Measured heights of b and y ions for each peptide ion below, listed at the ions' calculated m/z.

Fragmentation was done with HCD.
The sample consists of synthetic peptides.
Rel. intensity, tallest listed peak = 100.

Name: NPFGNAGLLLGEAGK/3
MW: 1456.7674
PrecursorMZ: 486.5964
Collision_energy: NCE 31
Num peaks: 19
138.09 4 y3^2
147.11 31 y1
204.13 17 y2
212.10 2 b2
275.17 39 y3
287.66 9 y6^2
344.21 7 y7^2
404.21 12 y4
416.19 8 b4
429.26 8 y9^2
461.24 100 y5
530.24 15 b5
574.32 56 y6
601.27 10 b6
658.29 26 b7
687.40 28 y7
771.38 25 b8
857.51 5 y9
884.46 4 b9

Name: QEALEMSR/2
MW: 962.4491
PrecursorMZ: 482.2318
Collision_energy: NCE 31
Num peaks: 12
175.12 48 y1
258.11 13 b2
261.62 2 y4^2
262.15 15 y2
318.16 4 y5^2
329.15 5 b3
393.19 45 y3
418.20 3 y7^2
522.23 84 y4
635.32 43 y5
706.36 100 y6
835.40 13 y7

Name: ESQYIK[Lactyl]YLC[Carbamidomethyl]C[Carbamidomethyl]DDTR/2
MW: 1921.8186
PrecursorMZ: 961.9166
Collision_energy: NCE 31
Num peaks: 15
175.12 29 y1
217.08 6 b2
276.17 90 y2
345.14 100 b3
391.19 15 y3
506.22 5 y4
508.20 44 b4
621.29 12 b5
708.32 1 y10^2
821.40 18 b6
824.34 1 b12^2
826.28 1 y6
984.47 1 b7
1415.63 1 y10
1417.61 51 b10

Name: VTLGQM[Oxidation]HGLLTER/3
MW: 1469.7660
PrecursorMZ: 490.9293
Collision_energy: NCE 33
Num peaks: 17
175.12 44 y1
201.12 45 b2
304.16 8 y2
405.21 28 y3
413.23 35 y7^2
486.75 18 y8^2
518.29 29 y4
550.78 4 y9^2
579.29 94 y10^2
584.31 3 b11^2
631.38 20 y5
635.83 53 y11^2
686.36 29 y12^2
688.40 100 y6
825.46 76 y7
972.49 12 y8
1157.57 8 y10

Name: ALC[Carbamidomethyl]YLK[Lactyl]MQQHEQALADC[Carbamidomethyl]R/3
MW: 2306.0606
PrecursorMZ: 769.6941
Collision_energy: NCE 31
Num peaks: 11
175.12 35 y1
185.13 100 b2
621.31 3 b5
737.84 4 b11^2
821.42 4 b6
837.39 4 b13^2
843.89 8 y13^2
929.45 72 b15^2
952.46 1 b7
986.97 1 b16^2
1686.77 6 y13

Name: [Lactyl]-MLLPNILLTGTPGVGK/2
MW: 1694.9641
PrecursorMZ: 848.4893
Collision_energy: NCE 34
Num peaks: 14
147.11 92 y1
204.07 28 b1
204.13 28 y2
317.15 100 b2
430.24 23 b3
457.28 94 y5
558.32 9 y6
615.35 26 y7
633.87 9 y13^2
716.39 41 y8
829.48 33 y9
942.56 29 y10
1081.63 19 b9
1266.74 34 y13

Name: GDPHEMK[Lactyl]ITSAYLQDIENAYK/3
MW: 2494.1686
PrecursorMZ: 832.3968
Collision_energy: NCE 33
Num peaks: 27
147.11 28 y1
173.06 5 b2
310.18 24 y2
381.21 12 y3
434.19 16 b7^2
495.26 24 y4
536.21 10 b5
620.29 5 b11^2
624.30 29 y5
664.33 14 y11^2
667.25 10 b6
737.38 37 y6
814.91 11 y14^2
852.41 54 y7
867.37 33 b7
980.45 100 b8
980.47 100 y8
1081.50 6 b9
1093.55 43 y9
1168.53 6 b10
1239.57 21 b11
1256.62 26 y10
1327.65 57 y11
1402.63 14 b12
1414.68 9 y12
1515.71 7 b13
1515.73 7 y13